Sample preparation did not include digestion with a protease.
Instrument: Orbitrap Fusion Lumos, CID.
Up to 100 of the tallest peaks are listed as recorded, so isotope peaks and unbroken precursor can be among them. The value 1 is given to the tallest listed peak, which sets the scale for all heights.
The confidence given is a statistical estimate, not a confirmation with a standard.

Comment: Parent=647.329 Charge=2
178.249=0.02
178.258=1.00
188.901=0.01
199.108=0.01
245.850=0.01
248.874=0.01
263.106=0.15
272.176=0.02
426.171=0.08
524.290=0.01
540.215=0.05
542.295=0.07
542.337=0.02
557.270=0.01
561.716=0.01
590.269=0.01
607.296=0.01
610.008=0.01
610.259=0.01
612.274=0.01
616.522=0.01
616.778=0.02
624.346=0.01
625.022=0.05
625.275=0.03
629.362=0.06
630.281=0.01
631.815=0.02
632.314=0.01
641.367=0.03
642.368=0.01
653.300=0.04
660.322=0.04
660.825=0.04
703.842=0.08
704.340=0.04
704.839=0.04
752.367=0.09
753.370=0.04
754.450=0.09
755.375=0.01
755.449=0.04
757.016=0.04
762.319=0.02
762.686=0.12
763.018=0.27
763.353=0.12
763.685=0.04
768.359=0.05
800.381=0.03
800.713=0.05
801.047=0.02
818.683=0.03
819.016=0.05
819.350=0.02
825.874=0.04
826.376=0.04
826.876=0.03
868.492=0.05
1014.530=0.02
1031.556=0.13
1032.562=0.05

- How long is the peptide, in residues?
  Peptide length = 11 residues.

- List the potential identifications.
  AKQDVVLNYPM(+15.99)
Assignment confidence: firm

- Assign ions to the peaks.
  263.106 → y2
426.171 → y3
540.215 → y4
653.300 → y5
752.367 → y6
542.295 → b5
641.367 → b6
754.450 → b7
868.492 → b8
1031.556 → b9
199.108 → y2-CH4SO
524.290 → b5-H2O
1014.530 → b9-NH3
642.368 → b6 13C
753.370 → y6 13C
755.449 → b7 13C
1032.562 → b9 13C

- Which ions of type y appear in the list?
  y2, y3, y4, y5 and y6.

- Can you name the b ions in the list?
  b5, b6, b7, b8 and b9.